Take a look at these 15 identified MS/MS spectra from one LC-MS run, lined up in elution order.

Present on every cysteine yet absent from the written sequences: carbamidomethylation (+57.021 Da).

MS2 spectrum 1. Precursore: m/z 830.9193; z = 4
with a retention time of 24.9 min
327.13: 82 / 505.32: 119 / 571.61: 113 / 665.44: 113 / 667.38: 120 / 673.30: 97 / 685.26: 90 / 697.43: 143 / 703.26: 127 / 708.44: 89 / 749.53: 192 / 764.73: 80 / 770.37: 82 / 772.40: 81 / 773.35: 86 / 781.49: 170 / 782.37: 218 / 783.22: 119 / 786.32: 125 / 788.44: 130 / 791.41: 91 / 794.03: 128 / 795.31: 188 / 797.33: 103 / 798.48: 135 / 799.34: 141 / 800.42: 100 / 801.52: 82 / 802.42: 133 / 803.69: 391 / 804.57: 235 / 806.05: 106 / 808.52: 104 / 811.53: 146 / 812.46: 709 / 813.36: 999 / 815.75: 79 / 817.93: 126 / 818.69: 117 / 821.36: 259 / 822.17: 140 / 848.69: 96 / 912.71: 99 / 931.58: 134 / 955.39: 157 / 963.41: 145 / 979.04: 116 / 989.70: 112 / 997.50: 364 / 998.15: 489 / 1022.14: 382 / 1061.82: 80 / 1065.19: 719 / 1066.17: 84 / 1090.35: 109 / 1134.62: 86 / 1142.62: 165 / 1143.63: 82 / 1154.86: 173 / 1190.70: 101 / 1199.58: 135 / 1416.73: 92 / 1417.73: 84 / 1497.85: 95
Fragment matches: 673.30 [y6], 788.44 [y7], 1142.62 [y10], 1497.85 [y13], 749.53 [y13^2], 997.50 [y18^2], 1061.82 [y19^2], 1154.86 [y21^2], 794.03 [y22^3], 931.58 [y27^3], 955.39 [y28^3], 979.04 [y29^3], 1022.14 [y30^3], 1065.19 [y31^3], 1199.58 [b13], 812.46 [b17^2], 848.69 [b18^2], 912.71 [b19^2], 1090.35 [b22^2], 764.73 [y21-NH3^3], 782.37 [b8-H2O], 772.40 [a8], 770.37 [y7-H2O or y21^3], 783.22 [b8-H2O isotope], 1143.63 [y10 isotope]
First choice: KEEAAEAAAAAGEKPAEAKPEEPKEDAVTQVR - 99%

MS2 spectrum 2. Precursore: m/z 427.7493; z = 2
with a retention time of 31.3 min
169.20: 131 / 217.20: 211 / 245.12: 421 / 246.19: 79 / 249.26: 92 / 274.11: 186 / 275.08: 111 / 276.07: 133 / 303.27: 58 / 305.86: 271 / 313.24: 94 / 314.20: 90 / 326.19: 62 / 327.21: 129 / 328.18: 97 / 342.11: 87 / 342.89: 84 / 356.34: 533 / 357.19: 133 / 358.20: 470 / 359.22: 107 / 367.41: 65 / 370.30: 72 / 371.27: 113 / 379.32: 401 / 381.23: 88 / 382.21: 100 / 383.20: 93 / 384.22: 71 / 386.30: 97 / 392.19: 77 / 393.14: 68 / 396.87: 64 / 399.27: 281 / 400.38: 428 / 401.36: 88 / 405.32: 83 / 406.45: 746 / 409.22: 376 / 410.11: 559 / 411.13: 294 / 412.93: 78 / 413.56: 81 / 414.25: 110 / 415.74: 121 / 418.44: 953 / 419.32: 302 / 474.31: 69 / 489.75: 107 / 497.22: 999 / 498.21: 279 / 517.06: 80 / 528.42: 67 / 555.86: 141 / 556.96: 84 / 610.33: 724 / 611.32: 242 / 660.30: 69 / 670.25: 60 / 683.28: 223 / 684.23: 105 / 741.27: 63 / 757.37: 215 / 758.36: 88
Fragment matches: 246.19 [y2], 303.27 [y3], 400.38 [y4], 497.22 [y5], 249.26 [y5^2], 610.33 [y6], 305.86 [y6^2], 741.27 [y7], 371.27 [y7^2], 245.12 [b2], 358.20 [b3], 217.20 [a2], 418.44 [prec-H2O^2], 359.22 [b3 isotope], 401.36 [y4 isotope], 498.21 [y5 isotope], 611.32 [y6 isotope]
First choice: LMLPPGAR - 99%

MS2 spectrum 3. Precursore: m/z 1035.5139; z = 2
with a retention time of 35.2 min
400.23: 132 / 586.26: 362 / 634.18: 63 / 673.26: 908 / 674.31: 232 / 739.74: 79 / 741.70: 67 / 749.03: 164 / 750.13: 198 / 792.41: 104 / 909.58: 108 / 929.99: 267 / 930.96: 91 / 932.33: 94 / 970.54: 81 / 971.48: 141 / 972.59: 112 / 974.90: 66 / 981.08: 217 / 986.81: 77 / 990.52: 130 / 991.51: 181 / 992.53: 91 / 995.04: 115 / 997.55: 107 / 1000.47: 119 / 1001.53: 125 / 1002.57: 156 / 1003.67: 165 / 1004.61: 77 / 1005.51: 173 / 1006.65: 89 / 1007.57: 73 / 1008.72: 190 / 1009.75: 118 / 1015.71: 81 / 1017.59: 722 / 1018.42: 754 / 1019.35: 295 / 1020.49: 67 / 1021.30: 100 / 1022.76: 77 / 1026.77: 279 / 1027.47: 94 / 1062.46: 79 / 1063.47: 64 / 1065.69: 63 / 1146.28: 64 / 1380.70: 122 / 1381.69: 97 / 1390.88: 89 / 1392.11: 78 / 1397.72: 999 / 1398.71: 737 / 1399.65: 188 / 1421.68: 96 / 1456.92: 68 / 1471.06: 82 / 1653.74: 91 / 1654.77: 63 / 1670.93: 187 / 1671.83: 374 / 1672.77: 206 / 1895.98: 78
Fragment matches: 400.23 [y3], 673.26 [y6], 1005.51 [y9], 1062.46 [y10], 1421.68 [y13], 1671.83 [y15], 909.58 [b7], 1008.72 [b8], 1065.69 [b9], 1397.72 [b12], 1670.93 [b15], 990.52 [b8-H2O], 991.51 [b8-NH3], 1380.70 [b12-NH3], 1653.74 [b15-NH3 or y15-H2O], 1026.77 [prec-H2O^2], 674.31 [y6 isotope], 992.53 [b8-NH3 isotope], 1006.65 [y9 isotope], 1009.75 [b8 isotope], 1063.47 [y10 isotope], 1381.69 [b12-NH3 isotope], 1398.71 [b12 isotope], 1672.77 [y15 isotope]
First choice: RLEHIFLVGGCDGSEPQR - 90%

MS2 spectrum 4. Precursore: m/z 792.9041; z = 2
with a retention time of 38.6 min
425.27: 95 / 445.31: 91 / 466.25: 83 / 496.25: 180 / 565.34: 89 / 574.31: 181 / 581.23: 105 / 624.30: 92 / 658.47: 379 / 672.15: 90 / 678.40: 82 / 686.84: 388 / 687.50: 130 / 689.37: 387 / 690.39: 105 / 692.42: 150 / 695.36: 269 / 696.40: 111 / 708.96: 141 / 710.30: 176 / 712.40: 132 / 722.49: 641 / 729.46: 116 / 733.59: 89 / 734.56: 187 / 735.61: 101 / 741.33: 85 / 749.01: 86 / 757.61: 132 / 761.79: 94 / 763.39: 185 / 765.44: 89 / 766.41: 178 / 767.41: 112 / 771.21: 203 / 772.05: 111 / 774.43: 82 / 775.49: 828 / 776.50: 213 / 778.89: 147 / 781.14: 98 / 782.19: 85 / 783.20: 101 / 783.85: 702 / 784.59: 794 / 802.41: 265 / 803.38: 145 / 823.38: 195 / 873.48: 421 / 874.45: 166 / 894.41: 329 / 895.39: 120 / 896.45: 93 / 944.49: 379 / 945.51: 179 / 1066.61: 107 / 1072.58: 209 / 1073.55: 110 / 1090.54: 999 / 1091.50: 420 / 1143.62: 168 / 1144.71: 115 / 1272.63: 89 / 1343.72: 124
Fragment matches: 445.31 [y4], 574.31 [y5], 689.37 [y6], 802.41 [y7], 873.48 [y8], 944.49 [y9], 1072.58 [y10], 1143.62 [y11], 1272.63 [y12], 1343.72 [y13], 712.40 [b7], 425.27 [b4-NH3], 496.25 [b5-NH3], 624.30 [b6-NH3], 695.36 [b7-NH3], 765.44 [b8-H2O], 766.41 [b8-NH3], 783.85 [prec-H2O^2], 690.39 [y6 isotope], 696.40 [b7-NH3 isotope], 767.41 [b8-NH3 isotope], 803.38 [y7 isotope], 874.45 [y8 isotope], 945.51 [y9 isotope], 1073.55 [y10 isotope], 1144.71 [y11 isotope]
First choice: QLAEAQAALDEAQAR - 99%

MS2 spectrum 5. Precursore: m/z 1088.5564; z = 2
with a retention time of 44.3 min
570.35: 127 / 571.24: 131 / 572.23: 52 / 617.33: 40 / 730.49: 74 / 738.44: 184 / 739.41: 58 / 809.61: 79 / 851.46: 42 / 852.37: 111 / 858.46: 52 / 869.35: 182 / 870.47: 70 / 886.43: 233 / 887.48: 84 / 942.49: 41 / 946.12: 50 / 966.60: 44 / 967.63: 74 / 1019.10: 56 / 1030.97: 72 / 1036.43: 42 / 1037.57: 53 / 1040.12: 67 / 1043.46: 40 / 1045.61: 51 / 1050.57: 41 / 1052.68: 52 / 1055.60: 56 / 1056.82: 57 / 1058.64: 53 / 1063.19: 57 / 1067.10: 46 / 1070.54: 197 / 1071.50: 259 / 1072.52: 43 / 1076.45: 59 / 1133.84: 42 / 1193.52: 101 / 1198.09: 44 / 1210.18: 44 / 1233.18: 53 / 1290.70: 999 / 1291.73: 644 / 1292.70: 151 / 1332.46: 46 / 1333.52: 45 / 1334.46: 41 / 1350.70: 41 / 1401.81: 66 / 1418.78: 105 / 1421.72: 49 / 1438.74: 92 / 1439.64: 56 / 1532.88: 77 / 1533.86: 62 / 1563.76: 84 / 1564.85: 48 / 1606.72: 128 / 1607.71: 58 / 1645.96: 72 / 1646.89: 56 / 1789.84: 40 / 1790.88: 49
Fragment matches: 570.35 [y6], 738.44 [y8], 809.61 [y9], 967.63 [y11], 1193.52 [y13], 1290.70 [y14], 1418.78 [y15], 1532.88 [y16], 1645.96 [y17], 886.43 [b8], 1438.74 [b14], 1606.72 [b16], 1401.81 [y15-NH3], 869.35 [b8-NH3], 966.60 [b9-NH3], 1350.70 [b13-NH3], 1421.72 [b14-NH3], 730.49 [a7], 858.46 [a8], 1052.68 [a10], 739.41 [y8 isotope], 870.47 [b8-NH3 isotope], 887.48 [b8 isotope], 1291.73 [y14 isotope], 1439.64 [b14 isotope], 1533.86 [y16 isotope], 1607.71 [b16 isotope], 1646.89 [y17 isotope]
First choice: MDNGILNQPPESAAPAPGAVVK - 90%

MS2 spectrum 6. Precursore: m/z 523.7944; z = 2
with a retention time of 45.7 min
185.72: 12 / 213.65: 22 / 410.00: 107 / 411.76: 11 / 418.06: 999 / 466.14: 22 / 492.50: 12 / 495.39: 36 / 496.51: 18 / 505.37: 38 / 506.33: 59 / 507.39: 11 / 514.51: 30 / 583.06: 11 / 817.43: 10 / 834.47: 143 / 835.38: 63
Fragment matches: 834.47 [y7], 418.06 [y7^2], 514.51 [b5], 835.38 [y7 isotope]
First choice: LVPGFMLNR - 90%

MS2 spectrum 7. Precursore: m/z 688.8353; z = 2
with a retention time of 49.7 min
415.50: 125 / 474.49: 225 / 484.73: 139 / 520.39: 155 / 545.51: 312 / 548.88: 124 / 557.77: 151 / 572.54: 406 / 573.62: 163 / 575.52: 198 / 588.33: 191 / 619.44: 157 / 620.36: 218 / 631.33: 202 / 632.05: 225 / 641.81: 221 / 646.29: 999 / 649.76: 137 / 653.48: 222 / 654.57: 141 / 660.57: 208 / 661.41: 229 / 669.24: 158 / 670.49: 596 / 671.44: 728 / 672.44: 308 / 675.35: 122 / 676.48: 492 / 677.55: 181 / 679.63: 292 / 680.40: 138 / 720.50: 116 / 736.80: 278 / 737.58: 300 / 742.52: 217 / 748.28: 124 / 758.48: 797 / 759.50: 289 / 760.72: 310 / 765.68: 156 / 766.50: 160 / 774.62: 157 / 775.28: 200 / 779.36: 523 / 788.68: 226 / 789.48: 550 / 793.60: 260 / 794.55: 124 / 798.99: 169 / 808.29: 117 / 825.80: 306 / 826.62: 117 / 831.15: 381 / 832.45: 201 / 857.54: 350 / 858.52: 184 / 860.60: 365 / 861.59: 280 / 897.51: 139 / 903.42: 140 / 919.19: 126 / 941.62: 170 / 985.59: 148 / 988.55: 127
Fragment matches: 474.49 [y4], 545.51 [y5], 676.48 [y6], 789.48 [y7], 860.60 [y8], 988.55 [y9], 588.33 [b6], 832.45 [b8], 903.42 [b9], 677.55 [y6 isotope]
First choice: MAADQALMAELGR - 90%

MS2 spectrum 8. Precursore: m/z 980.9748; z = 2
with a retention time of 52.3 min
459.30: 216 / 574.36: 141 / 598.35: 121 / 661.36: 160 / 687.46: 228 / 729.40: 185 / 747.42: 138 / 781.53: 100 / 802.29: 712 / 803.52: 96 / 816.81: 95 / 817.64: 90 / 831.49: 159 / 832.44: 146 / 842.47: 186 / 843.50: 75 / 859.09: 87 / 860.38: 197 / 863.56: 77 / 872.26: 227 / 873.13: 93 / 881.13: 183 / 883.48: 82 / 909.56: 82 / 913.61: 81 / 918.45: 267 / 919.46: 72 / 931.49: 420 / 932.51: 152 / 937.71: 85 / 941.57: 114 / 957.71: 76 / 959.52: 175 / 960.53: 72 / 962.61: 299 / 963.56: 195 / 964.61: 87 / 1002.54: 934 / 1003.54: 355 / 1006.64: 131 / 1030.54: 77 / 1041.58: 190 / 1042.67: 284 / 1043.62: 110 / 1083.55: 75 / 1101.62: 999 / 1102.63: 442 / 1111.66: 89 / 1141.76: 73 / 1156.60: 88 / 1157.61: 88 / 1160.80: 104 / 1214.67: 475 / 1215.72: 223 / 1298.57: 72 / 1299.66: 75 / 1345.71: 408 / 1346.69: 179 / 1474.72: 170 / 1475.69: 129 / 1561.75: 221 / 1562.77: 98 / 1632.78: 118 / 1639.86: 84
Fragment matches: 459.30 [y3], 574.36 [y4], 687.46 [y5], 802.29 [y6], 931.49 [y7], 1002.54 [y8], 1101.62 [y9], 1214.67 [y10], 1345.71 [y11], 1474.72 [y12], 1561.75 [y13], 781.53 [y13^2], 1632.78 [y14], 881.13 [y15^2], 937.71 [y16^2], 747.42 [b7], 860.38 [b8], 959.52 [b9], 1030.54 [b10], 1639.86 [b15], 1083.55 [y9-H2O], 598.35 [b6-H2O], 729.40 [b7-H2O], 842.47 [b8-H2O], 941.57 [b9-H2O], 1141.76 [b11-H2O], 932.51 [y7 isotope], 960.53 [b9 isotope], 1003.54 [y8 isotope], 1102.63 [y9 isotope], 1215.72 [y10 isotope], 1346.69 [y11 isotope], 1475.69 [y12 isotope], 1562.77 [y13 isotope]
First choice: SLQASEMIVAEDIDHFR - 99%

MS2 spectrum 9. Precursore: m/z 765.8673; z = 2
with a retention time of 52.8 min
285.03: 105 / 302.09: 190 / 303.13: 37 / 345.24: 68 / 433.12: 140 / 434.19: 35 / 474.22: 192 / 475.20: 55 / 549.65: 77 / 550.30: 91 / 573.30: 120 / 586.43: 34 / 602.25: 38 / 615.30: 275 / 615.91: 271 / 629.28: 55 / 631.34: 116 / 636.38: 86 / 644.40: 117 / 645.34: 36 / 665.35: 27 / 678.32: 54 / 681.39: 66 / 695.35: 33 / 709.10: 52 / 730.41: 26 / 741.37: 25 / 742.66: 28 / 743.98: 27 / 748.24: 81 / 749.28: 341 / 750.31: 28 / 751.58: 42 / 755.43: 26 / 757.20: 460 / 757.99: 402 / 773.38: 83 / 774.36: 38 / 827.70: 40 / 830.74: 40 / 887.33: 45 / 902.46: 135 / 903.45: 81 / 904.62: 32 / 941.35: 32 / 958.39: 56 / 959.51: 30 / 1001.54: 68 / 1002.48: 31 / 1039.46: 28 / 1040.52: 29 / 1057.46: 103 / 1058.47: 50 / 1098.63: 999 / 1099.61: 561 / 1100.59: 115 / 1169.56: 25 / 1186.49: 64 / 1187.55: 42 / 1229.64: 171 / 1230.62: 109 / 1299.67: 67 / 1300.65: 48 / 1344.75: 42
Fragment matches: 345.24 [y3], 474.22 [y4], 573.30 [y5], 644.40 [y6], 773.38 [y7], 902.46 [y8], 1001.54 [y9], 1098.63 [y10], 1229.64 [y11], 615.30 [y11^2], 1344.75 [y12], 302.09 [b2], 433.12 [b3], 629.28 [b5], 887.33 [b7], 958.39 [b8], 1057.46 [b9], 1186.49 [b10], 1299.67 [b11], 755.43 [y7-H2O], 285.03 [b2-NH3], 1039.46 [b9-H2O], 757.20 [prec-H2O^2], 434.19 [b3 isotope], 475.20 [y4 isotope], 645.34 [y6 isotope], 774.36 [y7 isotope], 903.45 [y8 isotope], 959.51 [b8 isotope], 1002.48 [y9 isotope], 1058.47 [b9 isotope], 1099.61 [y10 isotope], 1187.55 [b10 isotope], 1230.62 [y11 isotope], 1300.65 [b11 isotope]
First choice: WDMPVEEAVELGR - 99%

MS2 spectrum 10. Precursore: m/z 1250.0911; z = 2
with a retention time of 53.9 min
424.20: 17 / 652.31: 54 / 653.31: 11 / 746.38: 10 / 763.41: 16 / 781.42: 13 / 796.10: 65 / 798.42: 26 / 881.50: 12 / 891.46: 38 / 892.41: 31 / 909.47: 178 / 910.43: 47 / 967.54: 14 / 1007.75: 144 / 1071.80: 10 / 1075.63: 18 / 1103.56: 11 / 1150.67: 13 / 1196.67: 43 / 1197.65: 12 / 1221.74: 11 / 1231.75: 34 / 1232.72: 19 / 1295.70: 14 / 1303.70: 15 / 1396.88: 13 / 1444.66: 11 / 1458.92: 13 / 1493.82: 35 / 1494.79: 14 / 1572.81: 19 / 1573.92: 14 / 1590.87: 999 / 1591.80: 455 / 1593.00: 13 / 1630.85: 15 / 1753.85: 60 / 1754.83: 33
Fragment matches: 967.54 [y9], 1196.67 [y11], 1493.82 [y14], 1590.87 [y15], 796.10 [y15^2], 1753.85 [y16], 1007.75 [y18^2], 746.38 [b6], 909.47 [b7], 1103.56 [b9], 1303.70 [b11], 1572.81 [y15-H2O], 891.46 [b7-H2O], 910.43 [b7 isotope], 1197.65 [y11 isotope], 1494.79 [y14 isotope], 1591.80 [y15 isotope], 1754.83 [y16 isotope]
First choice: LDEQPYYPPTVNDESMAAFALK - 90%

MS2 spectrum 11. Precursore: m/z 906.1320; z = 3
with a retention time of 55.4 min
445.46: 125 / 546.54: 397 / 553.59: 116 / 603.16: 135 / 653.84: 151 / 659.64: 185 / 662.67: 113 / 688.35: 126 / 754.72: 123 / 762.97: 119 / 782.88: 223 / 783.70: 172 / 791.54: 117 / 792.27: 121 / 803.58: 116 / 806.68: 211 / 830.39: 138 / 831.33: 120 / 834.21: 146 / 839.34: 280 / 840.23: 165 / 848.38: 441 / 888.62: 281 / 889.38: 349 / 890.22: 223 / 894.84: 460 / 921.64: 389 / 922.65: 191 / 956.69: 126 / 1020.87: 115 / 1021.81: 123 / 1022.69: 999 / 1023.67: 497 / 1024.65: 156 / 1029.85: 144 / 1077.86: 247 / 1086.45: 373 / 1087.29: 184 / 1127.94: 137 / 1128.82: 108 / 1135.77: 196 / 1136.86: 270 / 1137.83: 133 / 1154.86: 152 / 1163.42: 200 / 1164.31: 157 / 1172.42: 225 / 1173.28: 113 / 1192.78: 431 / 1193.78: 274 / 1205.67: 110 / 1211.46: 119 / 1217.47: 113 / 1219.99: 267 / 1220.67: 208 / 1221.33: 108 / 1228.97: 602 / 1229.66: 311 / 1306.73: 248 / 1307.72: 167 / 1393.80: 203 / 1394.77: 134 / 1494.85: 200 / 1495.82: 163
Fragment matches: 445.46 [y5], 546.54 [y6], 659.64 [y7], 806.68 [y8], 1022.69 [y10], 1135.77 [y11], 1192.78 [y12], 1494.85 [y15], 662.67 [b13^2], 762.97 [b15^2], 791.54 [b16^2], 848.38 [b17^2], 1029.85 [b20^2], 1086.45 [b21^2], 1136.86 [b22^2], 1172.42 [b23^2], 1228.97 [b24^2], 1205.67 [b12-NH3], 1163.42 [b23-H2O^2], 921.64 [y9 or b9], 1306.73 [y13 or b13-NH3], 1393.80 [y14 or b14-NH3], 1023.67 [y10 isotope], 1193.78 [y12 isotope], 1495.82 [y15 isotope]
First choice: QHPGTTVVTDSVTSNGLTDFITALGGK - 99%

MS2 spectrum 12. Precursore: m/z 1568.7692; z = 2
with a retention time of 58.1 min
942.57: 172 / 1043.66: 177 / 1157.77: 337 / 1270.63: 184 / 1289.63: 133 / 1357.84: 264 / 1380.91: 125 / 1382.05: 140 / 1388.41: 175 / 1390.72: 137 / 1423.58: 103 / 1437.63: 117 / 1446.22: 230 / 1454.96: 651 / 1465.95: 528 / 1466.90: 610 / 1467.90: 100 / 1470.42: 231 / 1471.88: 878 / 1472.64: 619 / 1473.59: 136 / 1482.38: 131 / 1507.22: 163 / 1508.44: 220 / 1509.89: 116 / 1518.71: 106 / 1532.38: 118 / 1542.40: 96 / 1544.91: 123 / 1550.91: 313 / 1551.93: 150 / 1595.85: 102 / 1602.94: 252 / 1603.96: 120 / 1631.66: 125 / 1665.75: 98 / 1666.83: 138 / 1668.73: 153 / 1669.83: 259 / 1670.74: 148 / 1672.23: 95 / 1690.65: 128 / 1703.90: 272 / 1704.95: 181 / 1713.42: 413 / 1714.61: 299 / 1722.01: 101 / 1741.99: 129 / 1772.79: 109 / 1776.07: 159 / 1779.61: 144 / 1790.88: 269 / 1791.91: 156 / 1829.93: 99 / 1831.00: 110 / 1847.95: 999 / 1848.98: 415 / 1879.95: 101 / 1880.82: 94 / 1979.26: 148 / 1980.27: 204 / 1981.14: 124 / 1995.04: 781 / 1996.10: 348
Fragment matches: 942.57 [y9], 1043.66 [y10], 1157.77 [y11], 1270.63 [y12], 1357.84 [y13], 1471.88 [y14], 1602.94 [y15], 1703.90 [y16], 1790.88 [y17], 1847.95 [y18], 1995.04 [y19], 1390.72 [y27^2], 1454.96 [y28^2], 1289.63 [b12], 1665.75 [b16], 1603.96 [y15 isotope], 1704.95 [y16 isotope], 1791.91 [y17 isotope], 1848.98 [y18 isotope], 1996.10 [y19 isotope]
First choice: [+42.0106]-ADKPFAEQAAAFGSTMNSINTAQVVEAAVR - 90%

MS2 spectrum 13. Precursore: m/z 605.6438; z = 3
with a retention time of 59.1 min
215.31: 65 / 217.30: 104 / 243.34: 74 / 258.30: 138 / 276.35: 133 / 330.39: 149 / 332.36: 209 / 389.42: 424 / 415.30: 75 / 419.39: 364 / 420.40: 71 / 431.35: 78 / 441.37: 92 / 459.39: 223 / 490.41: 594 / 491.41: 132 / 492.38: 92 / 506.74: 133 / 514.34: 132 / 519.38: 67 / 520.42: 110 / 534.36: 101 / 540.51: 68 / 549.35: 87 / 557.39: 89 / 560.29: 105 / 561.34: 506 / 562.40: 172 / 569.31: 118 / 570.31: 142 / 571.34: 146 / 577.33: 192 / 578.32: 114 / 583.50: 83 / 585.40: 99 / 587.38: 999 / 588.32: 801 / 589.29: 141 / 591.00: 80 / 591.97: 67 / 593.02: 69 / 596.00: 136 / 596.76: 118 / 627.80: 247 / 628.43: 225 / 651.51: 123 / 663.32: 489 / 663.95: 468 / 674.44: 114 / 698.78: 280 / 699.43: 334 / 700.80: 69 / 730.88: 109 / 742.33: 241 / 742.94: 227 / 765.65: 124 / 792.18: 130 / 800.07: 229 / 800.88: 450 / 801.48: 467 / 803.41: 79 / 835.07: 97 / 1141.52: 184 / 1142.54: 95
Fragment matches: 332.36 [y3], 419.39 [y4], 490.41 [y5], 561.34 [y6], 674.44 [y7], 803.41 [y8], 651.51 [y13^2], 700.80 [y14^2], 765.65 [y15^2], 800.88 [y16^2], 215.31 [b2], 415.30 [b4], 514.34 [b5], 585.40 [b6], 506.74 [b10^2], 1141.52 [b11], 571.34 [b11^2], 627.80 [b12^2], 663.32 [b13^2], 835.07 [b17^2], 792.18 [y16-H2O^2], 258.30 [a3], 557.39 [a6], 420.40 [y4 isotope], 491.41 [y5 isotope], 562.40 [y6 isotope], 1142.54 [b11 isotope]
First choice: DVAEVAQEVAELAASNAK - 99%

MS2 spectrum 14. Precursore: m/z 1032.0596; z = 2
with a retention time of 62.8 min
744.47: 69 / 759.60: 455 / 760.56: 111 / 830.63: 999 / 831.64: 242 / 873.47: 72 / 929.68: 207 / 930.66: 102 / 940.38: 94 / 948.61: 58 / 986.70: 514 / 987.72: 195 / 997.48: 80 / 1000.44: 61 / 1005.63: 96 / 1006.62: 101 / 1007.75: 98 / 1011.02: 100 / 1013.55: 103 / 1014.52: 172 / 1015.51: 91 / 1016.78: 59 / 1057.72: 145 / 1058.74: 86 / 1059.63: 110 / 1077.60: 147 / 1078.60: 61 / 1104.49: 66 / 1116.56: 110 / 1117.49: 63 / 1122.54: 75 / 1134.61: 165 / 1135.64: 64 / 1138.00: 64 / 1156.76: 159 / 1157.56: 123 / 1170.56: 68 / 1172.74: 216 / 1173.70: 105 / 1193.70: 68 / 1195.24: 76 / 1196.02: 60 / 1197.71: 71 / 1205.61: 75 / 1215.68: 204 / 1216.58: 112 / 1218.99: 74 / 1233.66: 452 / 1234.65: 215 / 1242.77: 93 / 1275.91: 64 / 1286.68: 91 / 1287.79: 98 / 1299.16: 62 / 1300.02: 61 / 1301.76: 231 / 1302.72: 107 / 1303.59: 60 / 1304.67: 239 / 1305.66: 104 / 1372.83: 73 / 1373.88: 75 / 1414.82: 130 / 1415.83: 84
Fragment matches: 759.60 [y7], 830.63 [y8], 929.68 [y9], 986.70 [y10], 1057.72 [y11], 1172.74 [y12], 1301.76 [y13], 1414.82 [y14], 1006.62 [b9], 1077.60 [b10], 1134.61 [b11], 1233.66 [b12], 1304.67 [b13], 744.47 [b7-H2O], 873.47 [b8-H2O], 1059.63 [b10-H2O], 1116.56 [b11-H2O], 1215.68 [b12-H2O], 1286.68 [b13-H2O], 760.56 [y7 isotope], 831.64 [y8 isotope], 930.66 [y9 isotope], 987.72 [y10 isotope], 1058.74 [y11 isotope], 1078.60 [b10 isotope], 1117.49 [b11-H2O isotope], 1135.64 [b11 isotope], 1173.70 [y12 isotope], 1216.58 [b12-H2O isotope], 1234.65 [b12 isotope], 1302.72 [y13 isotope], 1305.66 [b13 isotope], 1415.83 [y14 isotope]
First choice: ESAFTLLEDAGVAPFIAALK - 90%

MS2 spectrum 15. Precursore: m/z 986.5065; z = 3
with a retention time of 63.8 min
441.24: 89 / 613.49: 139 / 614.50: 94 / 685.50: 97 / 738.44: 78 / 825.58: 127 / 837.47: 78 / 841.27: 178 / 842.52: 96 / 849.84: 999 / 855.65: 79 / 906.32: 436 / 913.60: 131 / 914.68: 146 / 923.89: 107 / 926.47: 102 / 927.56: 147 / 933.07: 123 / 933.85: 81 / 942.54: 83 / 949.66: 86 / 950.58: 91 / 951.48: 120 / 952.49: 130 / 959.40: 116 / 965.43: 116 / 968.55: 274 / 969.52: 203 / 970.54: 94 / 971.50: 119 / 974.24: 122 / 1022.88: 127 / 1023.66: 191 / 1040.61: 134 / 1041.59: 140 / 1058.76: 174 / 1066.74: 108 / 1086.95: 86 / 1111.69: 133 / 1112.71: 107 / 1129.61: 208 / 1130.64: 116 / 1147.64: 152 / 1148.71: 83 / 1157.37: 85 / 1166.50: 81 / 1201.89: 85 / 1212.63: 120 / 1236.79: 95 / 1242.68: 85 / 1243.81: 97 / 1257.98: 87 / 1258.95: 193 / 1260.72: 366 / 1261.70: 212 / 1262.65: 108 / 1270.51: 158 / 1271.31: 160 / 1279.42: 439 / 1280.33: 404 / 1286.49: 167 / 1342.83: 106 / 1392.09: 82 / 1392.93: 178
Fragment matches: 685.50 [y6], 855.65 [y8], 1129.61 [y10], 849.84 [y16^2], 906.32 [y17^2], 1058.76 [y20^2], 913.60 [b9], 1147.64 [b11], 1260.72 [b12], 1342.83 [b26^2], 837.47 [y8-H2O], 1111.69 [y10-H2O], 1242.68 [b12-H2O], 1112.71 [y10-H2O isotope], 1148.71 [b11 isotope], 1261.70 [b12 isotope]
First choice: EGVLAQMLASFLPNDNGACNGLANLLVR - 90%

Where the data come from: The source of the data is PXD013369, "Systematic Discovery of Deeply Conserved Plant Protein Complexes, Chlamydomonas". The sample originates from Chlamydomonas reinhardtii. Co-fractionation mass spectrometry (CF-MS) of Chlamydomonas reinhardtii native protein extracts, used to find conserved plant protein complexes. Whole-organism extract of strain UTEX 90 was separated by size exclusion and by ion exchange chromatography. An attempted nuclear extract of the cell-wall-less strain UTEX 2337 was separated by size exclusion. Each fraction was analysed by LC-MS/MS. The digestion used trypsin. These are CID spectra. Fragment tolerance: 0.5 m/z.